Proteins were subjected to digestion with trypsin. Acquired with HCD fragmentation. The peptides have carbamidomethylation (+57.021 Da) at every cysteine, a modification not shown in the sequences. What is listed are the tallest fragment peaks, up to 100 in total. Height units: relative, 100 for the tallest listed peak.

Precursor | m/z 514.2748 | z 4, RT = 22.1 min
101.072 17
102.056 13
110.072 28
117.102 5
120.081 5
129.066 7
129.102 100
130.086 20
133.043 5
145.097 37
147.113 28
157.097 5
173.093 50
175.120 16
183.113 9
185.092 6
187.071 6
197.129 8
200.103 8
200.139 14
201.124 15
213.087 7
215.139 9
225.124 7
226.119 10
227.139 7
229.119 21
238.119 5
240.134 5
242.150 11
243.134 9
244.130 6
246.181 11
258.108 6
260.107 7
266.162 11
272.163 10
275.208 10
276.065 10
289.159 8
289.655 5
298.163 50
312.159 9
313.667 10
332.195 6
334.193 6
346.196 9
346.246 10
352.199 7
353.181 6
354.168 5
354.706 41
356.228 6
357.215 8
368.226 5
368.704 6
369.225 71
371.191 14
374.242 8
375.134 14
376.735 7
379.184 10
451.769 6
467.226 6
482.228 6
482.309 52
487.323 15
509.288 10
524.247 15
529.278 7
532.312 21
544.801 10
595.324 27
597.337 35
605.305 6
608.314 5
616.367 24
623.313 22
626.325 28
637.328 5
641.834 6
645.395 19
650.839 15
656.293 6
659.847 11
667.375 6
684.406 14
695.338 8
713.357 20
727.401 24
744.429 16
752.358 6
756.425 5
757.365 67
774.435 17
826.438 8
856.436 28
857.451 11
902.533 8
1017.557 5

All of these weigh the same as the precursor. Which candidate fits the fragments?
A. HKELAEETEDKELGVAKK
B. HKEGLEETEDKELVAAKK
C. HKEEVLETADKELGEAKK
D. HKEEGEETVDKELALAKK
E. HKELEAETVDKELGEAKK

Option: C; peptide: HKEEVLETADKELGEAKK. Counting the matched b and y ions gives 4 for A, 4 for B, 18 for C, 5 for D and 12 for E.

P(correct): 99%
Explained peaks:
  147.11 y1
  275.21 y2
  346.25 y3
  532.31 y5
  645.40 y6
  774.44 y7
  902.53 y8
  451.77 y8^2+
  1017.56 y9
  509.29 y9^2+
  544.80 y10^2+
  595.32 y11^2+
  659.85 y12^2+
  266.16 b2
  524.25 b4
  623.31 b5
  312.16 b5^2+
  368.70 b6^2+
  129.10 y1-H2O
  130.09 y1-NH3
  756.43 y7-H2O
  650.84 y12-H2O^2+
  605.31 b5-H2O
  258.11 int(GEA)
  371.19 int(LGEA)
  102.06 imm(E)
  110.07 imm(H)